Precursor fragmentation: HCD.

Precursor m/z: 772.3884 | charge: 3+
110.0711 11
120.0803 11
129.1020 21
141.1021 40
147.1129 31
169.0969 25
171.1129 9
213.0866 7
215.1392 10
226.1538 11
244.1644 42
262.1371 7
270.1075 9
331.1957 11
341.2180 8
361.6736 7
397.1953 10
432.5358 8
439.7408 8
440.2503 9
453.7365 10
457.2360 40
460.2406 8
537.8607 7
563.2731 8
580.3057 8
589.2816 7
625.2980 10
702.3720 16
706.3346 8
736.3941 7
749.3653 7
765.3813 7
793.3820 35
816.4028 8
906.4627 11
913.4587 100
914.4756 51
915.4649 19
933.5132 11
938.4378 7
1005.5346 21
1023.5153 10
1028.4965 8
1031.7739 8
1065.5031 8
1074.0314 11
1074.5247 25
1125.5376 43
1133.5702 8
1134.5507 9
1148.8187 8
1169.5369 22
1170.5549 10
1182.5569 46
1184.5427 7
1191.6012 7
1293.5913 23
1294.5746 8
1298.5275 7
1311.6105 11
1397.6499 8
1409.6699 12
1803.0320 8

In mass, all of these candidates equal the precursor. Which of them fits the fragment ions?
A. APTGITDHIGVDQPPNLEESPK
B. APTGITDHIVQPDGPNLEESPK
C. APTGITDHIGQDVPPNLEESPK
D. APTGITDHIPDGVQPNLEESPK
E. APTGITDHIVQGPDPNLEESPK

Candidate E. In terms of matched b and y ions, the counts are 18 for A, 20 for B, 18 for C, 18 for D and 23 for E.

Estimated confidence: 0.99
Labelled peaks:
147.1129 y1
244.1644 y2
331.1957 y3
460.2406 y4
589.2816 y5
702.3720 y6
816.4028 y7
913.4587 y8
457.2360 y8 2+
1028.4965 y9
1125.5376 y10
563.2731 y10 2+
1182.5569 y11
1409.6699 y13
1023.5153 y19 2+
1074.0314 y20 2+
169.0969 b2
440.2503 b5
793.3820 b8
397.1953 b8 2+
906.4627 b9
453.7365 b9 2+
1005.5346 b10
129.1020 y1-H2O
226.1538 y2-H2O
1293.5913 y12-NH3
1065.5031 y20-NH3 2+
141.1021 a2
171.1129 GI internal
213.0866 PD internal
215.1392 IT internal
270.1075 GPD internal
341.2180 IVQ internal
110.0711 immonium H
1074.5247 y20 2+ 13C